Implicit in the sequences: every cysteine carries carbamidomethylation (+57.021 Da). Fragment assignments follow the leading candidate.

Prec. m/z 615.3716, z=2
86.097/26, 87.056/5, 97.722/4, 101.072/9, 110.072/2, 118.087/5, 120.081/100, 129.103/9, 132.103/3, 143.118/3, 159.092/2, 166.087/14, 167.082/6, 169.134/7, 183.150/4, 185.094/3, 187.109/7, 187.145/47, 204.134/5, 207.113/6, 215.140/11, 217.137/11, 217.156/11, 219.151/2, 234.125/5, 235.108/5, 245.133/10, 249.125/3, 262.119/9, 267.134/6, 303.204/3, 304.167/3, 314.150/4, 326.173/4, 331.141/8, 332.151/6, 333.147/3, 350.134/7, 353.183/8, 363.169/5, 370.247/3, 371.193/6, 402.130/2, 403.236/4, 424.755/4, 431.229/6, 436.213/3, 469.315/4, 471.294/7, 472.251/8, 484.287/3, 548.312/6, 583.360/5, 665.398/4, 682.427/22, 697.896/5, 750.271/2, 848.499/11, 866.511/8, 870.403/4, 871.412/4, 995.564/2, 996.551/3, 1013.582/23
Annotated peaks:
86.097 imm L/I
87.056 imm N
101.072 imm Q
118.087 y1
120.081 imm F
167.082 int PS-H2O
185.094 int PS
207.113 int SF-CO
217.156 y2
235.108 int SF
370.247 b3
424.755 b8-H2O++
431.229 int VPSF
469.315 b4
548.312 y5
583.360 b5
665.398 b6-NH3
682.427 b6
848.499 b8-H2O
866.511 b8
995.564 b9-H2O
996.551 b9-NH3
1013.582 b9
Top hit: KQLVNVPSFVV 99%
Elemental formula: C58H96N14O15
Precursor error: +8.7 ppm
Matched intensity: 51%
Cleavages seen: 7 of 10
Peptide ends: one end was not made by the enzyme
Order not shown by the fragments: K1-L3, P7-S8

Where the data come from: The sample material stems from Nematostella vectensis. Three female polyps per tube frozen in liquid nitrogen, lysed in 8 M urea/400 mM ammonium bicarbonate, centrifuged, BCA assay; 10 µg protein analysed by LC-MS/MS on Q Exactive Plus, label-free quantification, technical triplicates. Proteolysis: trypsin. Fragmentation was done with HCD.